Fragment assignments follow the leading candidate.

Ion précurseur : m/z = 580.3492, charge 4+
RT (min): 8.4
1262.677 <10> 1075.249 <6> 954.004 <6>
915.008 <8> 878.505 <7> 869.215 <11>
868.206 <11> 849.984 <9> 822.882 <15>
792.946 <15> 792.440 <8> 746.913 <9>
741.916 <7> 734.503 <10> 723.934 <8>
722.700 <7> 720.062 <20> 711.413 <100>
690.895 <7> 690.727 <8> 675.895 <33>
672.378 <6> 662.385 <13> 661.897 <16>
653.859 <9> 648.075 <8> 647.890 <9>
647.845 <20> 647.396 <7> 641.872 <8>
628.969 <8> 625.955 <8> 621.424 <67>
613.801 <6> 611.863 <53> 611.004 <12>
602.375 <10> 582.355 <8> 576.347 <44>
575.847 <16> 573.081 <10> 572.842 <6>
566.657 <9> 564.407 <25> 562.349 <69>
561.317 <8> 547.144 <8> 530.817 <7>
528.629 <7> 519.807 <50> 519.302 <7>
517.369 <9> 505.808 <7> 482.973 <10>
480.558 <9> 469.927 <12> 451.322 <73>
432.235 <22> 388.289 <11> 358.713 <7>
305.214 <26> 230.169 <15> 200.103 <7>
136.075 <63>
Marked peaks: imm(Y) at 136.075 | AQ internal at 200.103 | intact tag at 305.214 | y1 at 451.322 | b4++ at 519.807 | y2 at 564.407 | precursor-H2O++++ at 575.847 | b5++ at 576.347 | b6++ at 611.863 | y3 at 621.424 | b7++ at 675.895 | b8++ at 711.413 | y4 at 734.503 | b9++ at 792.946
Candidate sequences:
1. (tmtpro)-DK(tmtpro)GEIAQAYIGLK(tmtpro) 99%
Molecular formula: C87[13C]21H179N19[15N]6O29; Matched intensity: 52%; Bonds covered: 9 of 12; From protein: Unconventional myosin-Va (MYO5A, Q9Y4I1); Protein positions: 1304-1316; Precursor neutral mass: 2317.368 Da

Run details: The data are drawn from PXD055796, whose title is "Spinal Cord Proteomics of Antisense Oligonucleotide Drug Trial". The material is from Homo sapiens. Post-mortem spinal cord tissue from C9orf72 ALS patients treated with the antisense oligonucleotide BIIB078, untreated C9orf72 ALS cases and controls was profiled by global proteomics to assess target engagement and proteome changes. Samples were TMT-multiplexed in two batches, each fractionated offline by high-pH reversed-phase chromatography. Conditions of this sample: run type: fraction series; material: spinal cord tissue; extract: high-pH reversed-phase peptide fraction; fraction: 23. Protease: trypsin. Instrument = Orbitrap Astral; fragmentation = HCD.